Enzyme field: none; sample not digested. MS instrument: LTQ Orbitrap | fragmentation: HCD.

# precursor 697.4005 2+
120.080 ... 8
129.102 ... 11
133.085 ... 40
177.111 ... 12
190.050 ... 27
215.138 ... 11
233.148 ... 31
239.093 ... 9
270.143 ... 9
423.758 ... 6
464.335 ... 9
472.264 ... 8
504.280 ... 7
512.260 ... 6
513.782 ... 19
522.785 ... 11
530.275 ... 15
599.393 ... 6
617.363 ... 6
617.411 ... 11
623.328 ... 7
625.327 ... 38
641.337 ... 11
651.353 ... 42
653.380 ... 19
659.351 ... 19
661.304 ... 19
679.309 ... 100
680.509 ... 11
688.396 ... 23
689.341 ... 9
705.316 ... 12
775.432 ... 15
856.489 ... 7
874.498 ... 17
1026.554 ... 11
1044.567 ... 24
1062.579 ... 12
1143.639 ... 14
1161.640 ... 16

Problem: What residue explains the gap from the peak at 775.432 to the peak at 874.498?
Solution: Observed difference: 99.066. Matching residue: valine (V). Residue mass: 99.068.

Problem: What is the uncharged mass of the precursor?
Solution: Subtract 1.00728 from the m/z and multiply the result by 2: 1392.786 Da.

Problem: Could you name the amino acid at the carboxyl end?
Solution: Threonine, i.e. T.

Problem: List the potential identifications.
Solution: LDKFLASVSTVLT
Estimated confidence: high, 99%

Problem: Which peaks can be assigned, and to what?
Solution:
233.15  y2
1044.57  b10-H2O
688.40  b6
874.50  b8
1161.64  b11
775.43  b7
1143.64  b11-H2O
1062.58  b10
522.79  b10-H2O++
215.14  y2-H2O
472.26  b9-H2O++
120.08  immonium F
504.28  b4
856.49  b8-H2O
617.36  b5

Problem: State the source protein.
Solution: Hemoglobin subunit alpha (HBA1, P69905), residues 126 to 138.